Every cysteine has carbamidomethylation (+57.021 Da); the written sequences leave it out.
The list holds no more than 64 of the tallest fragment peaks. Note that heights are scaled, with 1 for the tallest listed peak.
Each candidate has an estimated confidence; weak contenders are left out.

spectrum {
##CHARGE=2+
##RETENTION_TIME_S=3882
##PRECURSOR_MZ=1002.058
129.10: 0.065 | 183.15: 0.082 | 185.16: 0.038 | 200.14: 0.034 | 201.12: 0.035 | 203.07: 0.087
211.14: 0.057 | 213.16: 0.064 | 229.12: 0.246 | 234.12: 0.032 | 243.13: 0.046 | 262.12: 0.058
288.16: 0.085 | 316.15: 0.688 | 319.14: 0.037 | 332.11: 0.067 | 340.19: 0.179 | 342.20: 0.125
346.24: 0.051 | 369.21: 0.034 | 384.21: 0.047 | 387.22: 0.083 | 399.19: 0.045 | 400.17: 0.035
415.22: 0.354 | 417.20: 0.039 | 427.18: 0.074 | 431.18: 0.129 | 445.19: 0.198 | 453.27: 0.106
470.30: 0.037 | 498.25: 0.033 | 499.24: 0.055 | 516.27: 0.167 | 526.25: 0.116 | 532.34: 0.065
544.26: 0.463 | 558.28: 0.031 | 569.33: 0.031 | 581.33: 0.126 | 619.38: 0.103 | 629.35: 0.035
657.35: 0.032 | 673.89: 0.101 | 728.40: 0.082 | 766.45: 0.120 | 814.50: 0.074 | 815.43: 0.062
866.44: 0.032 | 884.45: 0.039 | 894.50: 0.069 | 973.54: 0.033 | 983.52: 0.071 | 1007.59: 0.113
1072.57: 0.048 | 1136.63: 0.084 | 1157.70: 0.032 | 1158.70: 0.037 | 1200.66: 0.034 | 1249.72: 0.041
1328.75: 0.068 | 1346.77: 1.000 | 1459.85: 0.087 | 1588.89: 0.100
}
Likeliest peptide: SDIVEIPLELQFSSVAKK (99%)
Mods: none; Formula: C91H151N21O29; Calculated mass: 2002.0987 Da; Backbone bonds with an ion: 13 of 17; Protein's organism: Homo sapiens; Precursor neutral mass: 2002.101 Da; Residues the ladder does not order: S1-D2, S14-V15, A16-K18
Assignments: 346.24: y3, 532.34: y5, 619.38: y6, 766.45: y7, 894.50: y8, 1007.59: y9, 1136.63: y10, 1249.72: y11, 1346.77: y12, 673.89: y12^2, 1459.85: y13, 1588.89: y14, 203.07: b2, 316.15: b3, 415.22: b4, 544.26: b5, 657.35: b6, 129.10: y1-18, 1328.75: y12-18, 526.25: b5-18, 288.16: a3, 387.22: a4, 516.27: a5, 629.35: a6, 183.15: internal IP-28, 185.16: internal IV-28, 200.14: internal AK, 201.12: internal DI-28, 211.14: internal IP, 213.16: internal IV, 229.12: internal DI, 243.13: internal EI, 340.19: internal EIP, 342.20: internal IVE, 453.27: internal EIPL, 581.33: internal PLELQ, 728.40: internal PLELQF

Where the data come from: The origin of the sample is Homo sapiens. Sample details: clinical group: histologically normal; time: fetal; material: ovary; extract: basic reversed-phase peptide fractionation; method: basic reversed-phase fractionation, LTQ Orbitrap Elite; fraction: 19. Cleavage enzyme: trypsin. For these spectra the fragmentation method was HCD.